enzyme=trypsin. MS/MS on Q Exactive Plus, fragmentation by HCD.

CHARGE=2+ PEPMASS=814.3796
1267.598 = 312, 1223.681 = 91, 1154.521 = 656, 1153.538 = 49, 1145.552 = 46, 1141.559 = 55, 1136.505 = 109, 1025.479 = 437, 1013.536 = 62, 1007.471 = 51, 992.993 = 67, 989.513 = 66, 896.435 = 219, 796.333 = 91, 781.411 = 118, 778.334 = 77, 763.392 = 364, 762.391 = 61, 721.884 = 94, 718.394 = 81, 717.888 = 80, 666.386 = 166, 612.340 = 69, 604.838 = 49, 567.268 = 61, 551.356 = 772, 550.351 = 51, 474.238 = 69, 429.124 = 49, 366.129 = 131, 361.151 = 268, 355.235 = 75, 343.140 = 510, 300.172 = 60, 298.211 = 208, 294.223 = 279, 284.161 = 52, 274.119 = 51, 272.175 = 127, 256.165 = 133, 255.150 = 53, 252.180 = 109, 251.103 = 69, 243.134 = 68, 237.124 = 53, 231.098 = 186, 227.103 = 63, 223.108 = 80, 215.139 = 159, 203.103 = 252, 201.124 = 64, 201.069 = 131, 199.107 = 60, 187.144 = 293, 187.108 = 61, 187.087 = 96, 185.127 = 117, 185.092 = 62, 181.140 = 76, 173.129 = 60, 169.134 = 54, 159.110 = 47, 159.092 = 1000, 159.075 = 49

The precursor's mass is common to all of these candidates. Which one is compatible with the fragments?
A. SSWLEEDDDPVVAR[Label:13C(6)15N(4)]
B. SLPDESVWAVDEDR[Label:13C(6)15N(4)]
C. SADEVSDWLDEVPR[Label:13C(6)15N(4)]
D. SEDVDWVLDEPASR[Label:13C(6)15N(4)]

Best fit: A
Matched b and y fragment ions: 12 for A, 2 for B, 2 for C and 1 for D.

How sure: 99%
Ion assignments: W immonium (159.092), y(1) (185.127), int(LE-CO) (215.139), int(LE) (243.134), y(2) (256.165), int(WL-CO) (272.175), int(SW) (274.119), int(WL) (300.172), b(3)-H2O (343.140), y(3) (355.235), b(3) (361.151), b(4) (474.238), y(5) (551.356), y(6) (666.386), y(7)-H2O (763.392), y(7) (781.411), y(8) (896.435), y(9)-H2O (1007.471), y(9) (1025.479), y(10)-H2O (1136.505), y(10) (1154.521), y(11) (1267.598)